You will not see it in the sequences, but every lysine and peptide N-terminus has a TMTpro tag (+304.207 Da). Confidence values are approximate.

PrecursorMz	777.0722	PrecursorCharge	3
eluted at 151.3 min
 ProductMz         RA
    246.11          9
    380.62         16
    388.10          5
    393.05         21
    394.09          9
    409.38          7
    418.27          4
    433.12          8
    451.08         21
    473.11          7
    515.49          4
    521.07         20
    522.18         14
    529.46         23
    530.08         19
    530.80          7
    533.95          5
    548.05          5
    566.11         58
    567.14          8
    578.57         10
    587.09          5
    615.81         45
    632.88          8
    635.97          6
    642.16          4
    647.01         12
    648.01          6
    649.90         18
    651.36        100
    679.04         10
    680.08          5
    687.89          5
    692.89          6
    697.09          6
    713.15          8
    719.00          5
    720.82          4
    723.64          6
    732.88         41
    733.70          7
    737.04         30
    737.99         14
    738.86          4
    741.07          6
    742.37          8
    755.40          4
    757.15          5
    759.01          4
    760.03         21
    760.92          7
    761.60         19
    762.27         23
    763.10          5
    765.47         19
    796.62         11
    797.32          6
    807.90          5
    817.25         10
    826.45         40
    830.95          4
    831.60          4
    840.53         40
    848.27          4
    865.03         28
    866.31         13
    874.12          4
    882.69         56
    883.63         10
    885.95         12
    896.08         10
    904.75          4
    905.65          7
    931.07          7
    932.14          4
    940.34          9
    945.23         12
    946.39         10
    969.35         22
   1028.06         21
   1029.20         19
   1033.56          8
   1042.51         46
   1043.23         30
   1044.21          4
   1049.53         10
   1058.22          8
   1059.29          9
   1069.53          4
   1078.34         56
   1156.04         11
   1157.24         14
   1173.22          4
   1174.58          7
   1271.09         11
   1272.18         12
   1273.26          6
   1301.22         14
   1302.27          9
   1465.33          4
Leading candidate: QTLLGQIN(deam)GAYQSEQFAR, probability 90%; else QTLLGQINGAYQ(deam)SEQFAR, probability 5%
The doubt is over which residue is modified.
Modified residues: deamidation on N8
Elemental formula: C96[13C]7H162N26[15N]2O33
Calculated monoisotopic mass: 2328.2035 Da
Intensity explained: 45%
Measured neutral mass: 2328.195 Da
Residues the ladder does not order: Q1-T2
Peak assignments (first sequence): {"651.36": "b10++", "1078.34": "b17++", "1042.51": "b16++", "615.81": "b9++", "732.88": "b11++", "840.53": "b13++", "737.04": "y6", "865.03": "y7", "1028.06": "y8", "760.03": "b4", "393.05": "y3", "521.07": "y4", "649.90": "y5", "380.62": "b4++", "737.99": "y6 isotope", "647.01": "b3", "945.23": "b6", "796.62": "b12++", "1271.09": "y11", "817.25": "b5", "578.57": "y10++", "1058.22": "b7", "760.92": "b4 isotope", "648.01": "b3 isotope", "635.97": "y11++", "719.00": "y6-H2O", "533.95": "b2", "904.75": "b14++", "1173.22": "b8"}

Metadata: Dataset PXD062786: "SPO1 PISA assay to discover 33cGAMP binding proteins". Taxonomy: Bacillus phage SPO1. Conditions of this sample: material: phage-infected cell lysate; extract: soluble protein after heat treatment (PISA); multiplexed conditions: buffer control, 3′3′-cGAMP 200 µM, 3′3′-cGG 200 µM; heat gradient 48–58 °C. Digested with trypsin. MS/MS on Orbitrap Eclipse, fragmentation by CID. Expect fragment mass errors of up to 0.5 m/z.